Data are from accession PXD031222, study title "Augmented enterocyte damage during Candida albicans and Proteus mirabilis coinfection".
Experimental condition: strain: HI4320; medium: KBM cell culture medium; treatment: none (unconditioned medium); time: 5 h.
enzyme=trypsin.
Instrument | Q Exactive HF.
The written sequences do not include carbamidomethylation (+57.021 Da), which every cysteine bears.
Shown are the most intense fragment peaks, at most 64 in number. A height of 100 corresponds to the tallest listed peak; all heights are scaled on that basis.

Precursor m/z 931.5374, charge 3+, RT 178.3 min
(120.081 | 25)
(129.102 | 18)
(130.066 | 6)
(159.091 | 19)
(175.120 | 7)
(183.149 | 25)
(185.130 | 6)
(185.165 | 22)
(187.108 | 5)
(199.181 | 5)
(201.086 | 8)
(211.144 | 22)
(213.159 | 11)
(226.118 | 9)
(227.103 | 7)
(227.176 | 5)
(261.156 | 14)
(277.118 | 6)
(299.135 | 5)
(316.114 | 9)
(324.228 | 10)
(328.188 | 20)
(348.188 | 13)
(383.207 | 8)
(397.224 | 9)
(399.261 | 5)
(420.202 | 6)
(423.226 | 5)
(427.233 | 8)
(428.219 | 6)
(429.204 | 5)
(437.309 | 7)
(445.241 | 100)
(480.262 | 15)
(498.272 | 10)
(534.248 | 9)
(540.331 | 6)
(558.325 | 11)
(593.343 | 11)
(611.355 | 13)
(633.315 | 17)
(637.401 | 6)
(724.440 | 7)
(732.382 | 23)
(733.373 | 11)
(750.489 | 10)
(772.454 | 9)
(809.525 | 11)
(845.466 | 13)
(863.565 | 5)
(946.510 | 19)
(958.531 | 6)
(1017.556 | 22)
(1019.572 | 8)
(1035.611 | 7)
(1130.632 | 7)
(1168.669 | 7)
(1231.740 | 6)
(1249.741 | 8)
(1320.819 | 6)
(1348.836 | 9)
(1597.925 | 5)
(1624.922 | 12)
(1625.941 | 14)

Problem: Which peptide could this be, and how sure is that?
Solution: LVDVLLRPEITVFEPLWTLIPSNK
Conf.: 99%

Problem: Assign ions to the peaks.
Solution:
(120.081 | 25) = F immonium
(129.102 | 18) = y1-H2O
(130.066 | 6) = ?
(159.091 | 19) = W immonium
(175.120 | 7) = ?
(183.149 | 25) = internal PL-CO
(185.130 | 6) = ?
(185.165 | 22) = a2
(187.108 | 5) = ?
(199.181 | 5) = internal LL-CO
(201.086 | 8) = ?
(211.144 | 22) = internal PL
(213.159 | 11) = b2
(226.118 | 9) = ?
(227.103 | 7) = internal PE
(227.176 | 5) = internal LL
(261.156 | 14) = y2
(277.118 | 6) = internal FE
(299.135 | 5) = internal PSN
(316.114 | 9) = ?
(324.228 | 10) = internal LIP
(328.188 | 20) = b3
(348.188 | 13) = y3
(383.207 | 8) = ?
(397.224 | 9) = internal PLW
(399.261 | 5) = ?
(420.202 | 6) = ?
(423.226 | 5) = ?
(427.233 | 8) = y4-H2O
(428.219 | 6) = y4-NH3
(429.204 | 5) = ?
(437.309 | 7) = ?
(445.241 | 100) = y4
(480.262 | 15) = ?
(498.272 | 10) = internal PLWT
(534.248 | 9) = ?
(540.331 | 6) = b5
(558.325 | 11) = y5
(593.343 | 11) = ?
(611.355 | 13) = internal PLWTL
(633.315 | 17) = ?
(637.401 | 6) = ?
(724.440 | 7) = internal PLWTLI
(732.382 | 23) = ?
(733.373 | 11) = ?
(750.489 | 10) = ?
(772.454 | 9) = y7
(809.525 | 11) = b7
(845.466 | 13) = ?
(863.565 | 5) = ?
(946.510 | 19) = ?
(958.531 | 6) = y8
(1017.556 | 22) = ?
(1019.572 | 8) = ?
(1035.611 | 7) = b9
(1130.632 | 7) = ?
(1168.669 | 7) = y10
(1231.740 | 6) = b11-H2O
(1249.741 | 8) = b11
(1320.819 | 6) = a12
(1348.836 | 9) = b12
(1597.925 | 5) = ?
(1624.922 | 12) = b14
(1625.941 | 14) = ?
Likely co-fragmented peptide: ANKPLLIIAEDVEGEALATLVVNNMR, charge 3, m/z 931.84; its peaks: y1 175.120, y3 420.202, y4 534.248, y5 633.315, b6 637.401, y6 732.382, b7 750.489, y7 845.466, b8 863.565, y8 946.510, y9 1017.556, y10 1130.632